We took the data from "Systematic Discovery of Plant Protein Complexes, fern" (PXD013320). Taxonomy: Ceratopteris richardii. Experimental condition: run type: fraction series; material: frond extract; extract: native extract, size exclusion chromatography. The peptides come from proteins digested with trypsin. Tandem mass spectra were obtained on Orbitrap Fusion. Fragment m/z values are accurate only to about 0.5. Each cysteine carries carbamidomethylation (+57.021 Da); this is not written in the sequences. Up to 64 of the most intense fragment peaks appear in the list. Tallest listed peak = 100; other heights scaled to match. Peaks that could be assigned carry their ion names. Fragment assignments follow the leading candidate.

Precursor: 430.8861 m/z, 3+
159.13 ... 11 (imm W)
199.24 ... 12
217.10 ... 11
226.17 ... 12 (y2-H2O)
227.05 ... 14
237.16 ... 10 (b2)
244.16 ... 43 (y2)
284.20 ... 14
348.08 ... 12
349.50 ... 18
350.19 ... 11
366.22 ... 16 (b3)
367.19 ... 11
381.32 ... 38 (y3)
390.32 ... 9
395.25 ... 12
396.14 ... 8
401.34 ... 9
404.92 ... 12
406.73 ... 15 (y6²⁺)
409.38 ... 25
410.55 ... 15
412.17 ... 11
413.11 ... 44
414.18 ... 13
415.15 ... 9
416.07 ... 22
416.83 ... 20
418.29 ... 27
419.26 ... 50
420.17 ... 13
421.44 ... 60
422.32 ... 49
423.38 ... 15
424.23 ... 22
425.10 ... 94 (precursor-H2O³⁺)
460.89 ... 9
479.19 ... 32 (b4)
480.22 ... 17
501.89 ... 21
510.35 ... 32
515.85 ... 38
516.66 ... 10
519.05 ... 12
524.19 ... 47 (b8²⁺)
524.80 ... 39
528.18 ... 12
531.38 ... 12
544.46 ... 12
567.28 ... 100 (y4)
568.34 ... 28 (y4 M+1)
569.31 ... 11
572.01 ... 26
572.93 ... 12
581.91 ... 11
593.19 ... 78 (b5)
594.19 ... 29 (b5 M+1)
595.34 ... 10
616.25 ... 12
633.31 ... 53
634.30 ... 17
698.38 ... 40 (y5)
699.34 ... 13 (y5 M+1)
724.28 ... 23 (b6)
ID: HVELNMWHPK [0.99]
Formula: C59H87N17O14S | Calculated monoisotopic mass: 1289.6339 Da | Intensity explained: 41% | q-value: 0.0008 | From protein: Malic enzyme (KP509_22G025900, A0A8T2S3G5) | Protein positions: 599-608 | Organism: Ceratopteris richardii | Residues whose order the peaks leave open: H1-V2, P9-K10